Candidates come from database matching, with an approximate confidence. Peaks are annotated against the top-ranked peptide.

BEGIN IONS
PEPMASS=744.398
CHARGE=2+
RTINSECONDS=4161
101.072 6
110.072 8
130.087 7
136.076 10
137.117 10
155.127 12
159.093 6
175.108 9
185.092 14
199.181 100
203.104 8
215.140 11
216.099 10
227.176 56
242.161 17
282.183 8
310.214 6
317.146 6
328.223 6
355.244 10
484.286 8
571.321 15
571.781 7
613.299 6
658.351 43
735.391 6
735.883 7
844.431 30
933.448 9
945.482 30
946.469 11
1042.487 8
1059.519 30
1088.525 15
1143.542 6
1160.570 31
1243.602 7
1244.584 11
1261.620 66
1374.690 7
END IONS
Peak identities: y1 +K(+8) at 155.13, y2 +S at 242.16, y3 +L at 355.24, y4 +E at 484.29, y5 +S at 571.32, y6 +S at 658.35, y7 +W at 844.43, y8 +T at 945.48, y9 +N at 1059.52, y10 +T at 1160.57, y11 +T at 1261.62, y12 +L at 1374.69, b2 +IL at 227.18, b3 +T at 328.22, y1-H2O at 137.12, y9-NH3 at 1042.49, y10-NH3 at 1143.54, y10-H2O++ at 571.78, y11-H2O at 1243.60, y11-NH3 at 1244.58, b3-H2O at 310.21, a2 at 199.18, precursor-H2O++ at 735.39, precursor-NH3++ at 735.88, internal TT-CO at 175.11, internal TT-H2O at 185.09, internal TT at 203.10, internal LT at 215.14, internal TN at 216.10, internal TTN at 317.15, W immonium at 159.09
Assignment: ILTTNTWSSELSK(+8) (0.99)
PTMs: a heavy SILAC label on K13
Calculated monoisotopic mass: 1486.7759 Da
Explained intensity: 88%
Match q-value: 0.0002
Source protein: UDP-glucose 6-dehydrogenase (UGDH, O60701)
Position in protein: 208-220
Organism: Homo sapiens
Precursor neutral mass: 1486.781 Da

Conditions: The biological material was derived from Homo sapiens. Sample conditions: strain: SNU-16; material: cells; health: stomach cancer; fraction: fraction 6. Cleaved with trypsin. For these measurements the instrument was Q Exactive and fragmentation was done by HCD.